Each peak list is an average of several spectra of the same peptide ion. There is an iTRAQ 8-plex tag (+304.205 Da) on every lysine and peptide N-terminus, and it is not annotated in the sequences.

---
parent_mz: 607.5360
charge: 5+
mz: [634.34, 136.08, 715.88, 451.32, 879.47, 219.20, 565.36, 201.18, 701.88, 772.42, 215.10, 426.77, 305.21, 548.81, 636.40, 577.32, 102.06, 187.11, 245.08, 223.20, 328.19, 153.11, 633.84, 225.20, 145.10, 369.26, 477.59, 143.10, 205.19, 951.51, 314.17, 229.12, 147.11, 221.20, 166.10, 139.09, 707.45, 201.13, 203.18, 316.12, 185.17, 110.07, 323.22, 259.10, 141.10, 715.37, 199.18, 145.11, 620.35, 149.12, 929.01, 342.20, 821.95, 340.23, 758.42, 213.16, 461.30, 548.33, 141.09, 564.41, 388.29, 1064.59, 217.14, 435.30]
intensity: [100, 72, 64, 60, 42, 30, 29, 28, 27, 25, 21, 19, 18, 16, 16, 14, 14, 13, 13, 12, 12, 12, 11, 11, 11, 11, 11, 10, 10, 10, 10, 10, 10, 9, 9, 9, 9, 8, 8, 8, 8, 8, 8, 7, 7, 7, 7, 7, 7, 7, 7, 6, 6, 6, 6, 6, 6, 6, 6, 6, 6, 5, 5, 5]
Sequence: KDEDGNYLVDVILDEAANK
Probability correct: 99%
Elemental formula: C112[13C]21H217N32[15N]3O44
Monoisotopic mass: 3032.6434 Da
Source protein: 6-phosphogluconate dehydrogenase, decarboxylating (gnd, P00350)
Organism: Escherichia coli
Residues the ladder does not order: E3-D4, D14-E15
Peak annotations: 102.06 is imm E | 136.08 is imm Y | 185.17 is int. LV-CO | 187.11 is int. VD-CO | 201.13 is int. LD-CO | 213.16 is int. LV | 215.10 is int. VD | 229.12 is int. LD | 245.08 is int. DE | 305.21 is tag ion | 314.17 is int. VDV | 316.12 is int. DEA | 328.19 is int. LVD | 342.20 is int. ILD | 369.26 is b1++ | 426.77 is b2++ | 451.32 is y1+ | 548.81 is b4++ | 565.36 is y2+ | 577.32 is b5++ | 634.34 is b6++ | 636.40 is y3+ | 707.45 is y4+ | 715.88 is b7++ | 772.42 is b8++ | 821.95 is b9++ | 879.47 is b10++ | 929.01 is b11++ | 951.51 is y6+ | 1064.59 is y7+

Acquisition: Origin (species): Escherichia coli. Fragmentation technique: HCD.